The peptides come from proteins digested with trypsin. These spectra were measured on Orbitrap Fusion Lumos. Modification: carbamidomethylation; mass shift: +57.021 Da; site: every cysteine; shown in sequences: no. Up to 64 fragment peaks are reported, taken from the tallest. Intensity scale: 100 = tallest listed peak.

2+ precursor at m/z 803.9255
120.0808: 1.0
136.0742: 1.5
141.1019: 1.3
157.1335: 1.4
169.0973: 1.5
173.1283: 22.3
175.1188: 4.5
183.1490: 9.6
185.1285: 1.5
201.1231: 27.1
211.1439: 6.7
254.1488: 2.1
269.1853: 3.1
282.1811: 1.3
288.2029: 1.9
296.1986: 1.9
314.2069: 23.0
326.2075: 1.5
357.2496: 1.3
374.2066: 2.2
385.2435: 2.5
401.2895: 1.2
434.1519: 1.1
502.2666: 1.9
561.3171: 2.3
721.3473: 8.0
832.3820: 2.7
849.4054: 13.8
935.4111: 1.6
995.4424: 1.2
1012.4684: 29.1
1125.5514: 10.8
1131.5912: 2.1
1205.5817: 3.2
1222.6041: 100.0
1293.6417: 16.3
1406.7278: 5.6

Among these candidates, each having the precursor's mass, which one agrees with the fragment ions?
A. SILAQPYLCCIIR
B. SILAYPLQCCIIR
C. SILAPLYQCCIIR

SILAPLYQCCIIR, listed as C. Matched ions (b and y): 11 for A, 12 for B and 14 for C.

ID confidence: 99%
Annotated peaks: 136.0742 Y immonium | 141.1019 int. AP-CO | 157.1335 int. LA-CO | 169.0973 int. AP | 173.1283 a2 | 175.1188 y1 | 183.1490 int. PL-CO | 185.1285 int. LA | 201.1231 b2 | 211.1439 int. PL | 282.1811 int. LAP | 288.2029 y2 | 296.1986 b3-H2O | 314.2069 b3 | 357.2496 a4 | 374.2066 int. PLY | 385.2435 b4 | 401.2895 y3 | 434.1519 int. CCI | 502.2666 int. PLYQ | 561.3171 y4 | 721.3473 y5 | 832.3820 y6-NH3 | 849.4054 y6 | 995.4424 y7-NH3 | 1012.4684 y7 | 1125.5514 y8 | 1205.5817 y9-NH3 | 1222.6041 y9 | 1293.6417 y10 | 1406.7278 y11